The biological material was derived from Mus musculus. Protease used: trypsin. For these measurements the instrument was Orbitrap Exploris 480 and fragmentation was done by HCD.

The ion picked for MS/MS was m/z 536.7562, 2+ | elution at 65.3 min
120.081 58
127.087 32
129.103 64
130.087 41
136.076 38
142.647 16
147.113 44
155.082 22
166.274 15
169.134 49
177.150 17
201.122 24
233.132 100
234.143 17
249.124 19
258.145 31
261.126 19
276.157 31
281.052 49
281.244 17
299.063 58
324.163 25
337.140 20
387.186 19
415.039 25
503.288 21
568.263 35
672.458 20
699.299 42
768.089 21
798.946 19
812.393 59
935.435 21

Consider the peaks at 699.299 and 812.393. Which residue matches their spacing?
It works out to 113.094, which fits leucine or isoleucine (L/I) (residue mass 113.084).

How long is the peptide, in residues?
The peptide is 8 residues long.

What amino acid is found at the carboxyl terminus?
K, that is, lysine.

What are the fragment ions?
147.113 → y1+
276.157 → y2+
568.263 → y4+
699.299 → y5+
812.393 → y6+
261.126 → b2+
129.103 → y1-H2O+
130.087 → y1-NH3+
258.145 → y2-H2O+
387.186 → y3-H2O+
233.132 → a2+
136.076 → imm(Y)

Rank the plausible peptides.
M(ox)ILMYEEK
Certainty: 99%

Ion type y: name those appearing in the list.
y1, y2, y4, y5 and y6.

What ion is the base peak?
The peak at m/z 233.132 is a2+: the first 2 residues (MI), charge 1+, minus CO.

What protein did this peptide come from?
Allograft inflammatory factor 1 (Aif1, O70200), residues 120 to 127; the same sequence is also encoded elsewhere (other genes: 1).

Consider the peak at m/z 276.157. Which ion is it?
mz=276.157; ion=y2+; description=the last 2 residues (EK), charge 1+